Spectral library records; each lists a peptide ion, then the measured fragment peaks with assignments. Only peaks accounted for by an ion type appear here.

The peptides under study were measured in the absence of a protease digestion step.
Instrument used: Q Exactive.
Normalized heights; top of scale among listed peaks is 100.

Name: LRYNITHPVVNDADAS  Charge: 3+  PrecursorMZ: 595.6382
159.0766 33 y2-H2O
169.1337 29 int PV-CO
177.0873 19 y2
187.0715 9 int DA
197.1290 16 int PV
228.1339 4 int NI
253.1651 4 b2-NH3
296.1971 6 int PVV
329.1451 6 int VND
410.2389 5 int PVVN
416.1425 6 int NDAD
440.7444 17 b7-H2O(2+)
449.7486 37 b7(2+)
498.2765 6 b8(2+)
525.2674 25 int PVVND
547.8091 59 b9(2+)
597.3440 42 b10(2+)
654.3646 8 b11(2+)
703.3689 8 b12-NH3(2+)
711.8784 69 b12(2+)
743.4230 6 b6-H2O
747.3977 7 b13(2+)
761.4305 36 b6
804.9086 42 b14(2+)
870.4969 22 a7
898.4910 100 b7
Certainty: 0.99

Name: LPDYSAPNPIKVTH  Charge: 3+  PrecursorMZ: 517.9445
156.0771 100 y1
183.1496 67 a2
211.1442 32 b2
239.1134 37 y2-H2O
257.1243 77 y2
326.1709 27 b3
339.2397 14 int PIK
347.7162 45 y6(2+)
356.1933 37 y3
376.1507 38 int PDY
438.3084 28 int PIKV
453.2655 81 y8(2+)
480.2485 50 y13(3+)
484.2903 77 y4
488.7815 12 y9(2+)
534.2208 51 int PDYSA
613.8298 30 y11(2+)
629.2926 13 b6-H2O
647.3038 16 b6
649.4031 29 int PNPIKV
694.4280 93 y6
808.4635 14 y7
858.4001 16 b8
905.5198 63 y8
Certainty: 0.99

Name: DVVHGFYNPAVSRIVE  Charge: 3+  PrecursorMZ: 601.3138
141.1023 6 int PA-CO
148.0606 8 y1
169.0974 8 int PA
187.1080 13 a2
195.0880 4 int HG
215.1026 5 b2
237.1347 5 int VH
247.1292 5 y2
278.1136 4 int YN
294.1563 3 int VHG
342.1568 4 int HGF
343.2093 5 int VSR
423.2361 4 a4
435.7564 15 y8(2+)
451.2301 13 b4
456.2939 5 int VSRI
466.7166 3 b8(2+)
505.2185 3 int HGFY
508.2522 14 b5
511.2981 4 int PAVSR
515.2436 3 b9(2+)
516.3146 4 y4
603.3466 41 y5
624.3817 2 int PAVSRI
627.3254 10 a6
655.3202 25 b6
684.4021 4 y6-H2O
702.4151 100 y6
713.3508 2 b13-NH3(2+)
721.8619 6 b13(2+)
773.4520 39 y7
778.4072 2 b14(2+)
790.3906 4 a7
818.3841 22 b7
870.5046 36 y8
904.4337 6 a8
915.4027 3 b8-NH3
932.4267 74 b8
1100.5143 3 b10
Certainty: 0.99

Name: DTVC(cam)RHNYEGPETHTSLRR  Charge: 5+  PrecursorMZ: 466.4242
175.1192 86 y1
189.0873 41 a2
217.0820 14 b2
257.1529 26 y6(3+)
266.1132 14 int EGP-H2O
284.1245 30 int EGP
290.8351 38 y7(3+)
316.6962 58 y5(2+)
385.1719 22 b6(2+)
385.2275 59 y6(2+)
435.7493 88 y7(2+)
442.1961 26 b7(2+)
463.0209 29 parent-NH3(5+)
523.7281 26 b8(2+)
548.7968 25 y9(2+)
577.3109 100 y10(2+)
607.7554 13 b10-H2O(2+)
616.7606 70 b10(2+)
641.8324 46 y11(2+)
769.3405 43 b6
Certainty: 0.99